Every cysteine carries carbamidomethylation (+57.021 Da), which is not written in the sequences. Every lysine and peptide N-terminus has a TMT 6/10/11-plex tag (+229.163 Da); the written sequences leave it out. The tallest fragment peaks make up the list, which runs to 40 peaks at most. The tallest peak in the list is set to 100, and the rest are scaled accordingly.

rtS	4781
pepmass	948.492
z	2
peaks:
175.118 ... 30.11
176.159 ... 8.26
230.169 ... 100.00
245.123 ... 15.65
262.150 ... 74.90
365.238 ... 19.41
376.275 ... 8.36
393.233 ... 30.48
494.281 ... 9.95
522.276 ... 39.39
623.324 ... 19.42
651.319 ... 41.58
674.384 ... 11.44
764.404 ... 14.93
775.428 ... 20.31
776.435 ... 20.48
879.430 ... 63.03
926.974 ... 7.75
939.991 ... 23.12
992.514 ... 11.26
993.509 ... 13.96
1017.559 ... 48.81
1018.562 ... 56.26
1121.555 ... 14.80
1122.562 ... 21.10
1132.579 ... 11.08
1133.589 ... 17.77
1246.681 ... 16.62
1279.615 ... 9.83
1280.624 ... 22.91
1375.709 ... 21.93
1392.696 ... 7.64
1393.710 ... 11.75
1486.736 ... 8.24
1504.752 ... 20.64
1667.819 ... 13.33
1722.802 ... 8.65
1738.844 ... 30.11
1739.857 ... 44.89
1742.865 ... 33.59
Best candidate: YEEIDLETGILESR
Estimated probability: 99%
Runners-up: nothing close
Modified residues: only the fixed ones
Monoisotopic mass: 1894.9727 Da
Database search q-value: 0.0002
Stretches of unproven order: L11-E12
Fragment annotation:
230.17,cleaved tag
262.15,y2
879.43,b5
1018.56,y9 13C
1017.56,y9
651.32,b3
522.28,b2
393.23,b1
175.12,y1
939.99,p-NH3++
776.44,y7 13C
775.43,y7
623.32,a3
365.24,a1
245.12,y2-NH3
764.40,b4
1121.56,b7
993.51,b6 13C
1393.71,b10 13C
674.38,y6
992.51,b6
1132.58,y10
494.28,a2
1279.62,b9
1486.74,y13-NH3
1392.70,b10

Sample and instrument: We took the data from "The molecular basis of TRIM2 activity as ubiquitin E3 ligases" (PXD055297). Species in the dataset: Homo sapiens and Mus musculus. Proteolytic enzyme: trypsin. Fragmented by HCD.